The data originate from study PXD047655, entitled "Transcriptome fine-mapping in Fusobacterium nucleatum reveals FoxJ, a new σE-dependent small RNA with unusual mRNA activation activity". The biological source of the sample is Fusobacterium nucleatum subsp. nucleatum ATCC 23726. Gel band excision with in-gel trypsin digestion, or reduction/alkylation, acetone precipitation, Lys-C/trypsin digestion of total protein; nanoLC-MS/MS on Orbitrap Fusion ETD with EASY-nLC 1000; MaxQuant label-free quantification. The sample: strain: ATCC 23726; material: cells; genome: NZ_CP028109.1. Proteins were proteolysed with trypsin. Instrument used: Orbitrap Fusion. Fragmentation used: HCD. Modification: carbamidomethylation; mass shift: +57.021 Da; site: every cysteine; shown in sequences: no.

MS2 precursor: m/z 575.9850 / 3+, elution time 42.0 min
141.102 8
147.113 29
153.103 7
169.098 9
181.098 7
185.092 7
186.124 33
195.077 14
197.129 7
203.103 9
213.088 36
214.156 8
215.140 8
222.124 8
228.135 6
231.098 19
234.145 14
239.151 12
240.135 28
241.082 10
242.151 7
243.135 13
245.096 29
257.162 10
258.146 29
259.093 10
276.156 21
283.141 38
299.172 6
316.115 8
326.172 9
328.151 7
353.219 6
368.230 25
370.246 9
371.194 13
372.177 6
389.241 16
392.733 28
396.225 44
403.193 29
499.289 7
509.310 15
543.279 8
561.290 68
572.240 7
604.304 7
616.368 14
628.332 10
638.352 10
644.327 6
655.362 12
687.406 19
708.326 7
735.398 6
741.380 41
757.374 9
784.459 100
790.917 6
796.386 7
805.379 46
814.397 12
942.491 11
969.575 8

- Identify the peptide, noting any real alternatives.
  #1 KQLEEEGKPANIIEK	very high, 99%

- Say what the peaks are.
    147.113 y1
  239.151 b2-H2O
  240.135 b2-NH3
  257.162 b2
  258.146 y2-H2O
  276.156 y2
  283.141 internal PAN
  299.172 internal ANI
  316.115 internal EEG
  353.219 b3-NH3
  370.246 b3
  371.194 internal QLE
  372.177 internal LEE
  389.241 y3
  392.733 y7++
  396.225 internal PANI
  499.289 b4
  509.310 internal PANII
  604.304 b11-NH3++
  616.368 y5
  628.332 b5
  638.352 internal PANIIE
  687.406 y6
  735.398 y13++
  757.374 b6
  784.459 y7
  790.917 y14-NH3++
  796.386 b7-H2O
  814.397 b7
  942.491 b8
  969.575 y9

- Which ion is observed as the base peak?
  Ion: y7. m/z: 784.459. Corresponds to the last 7 residues (PANIIEK), charge 1+.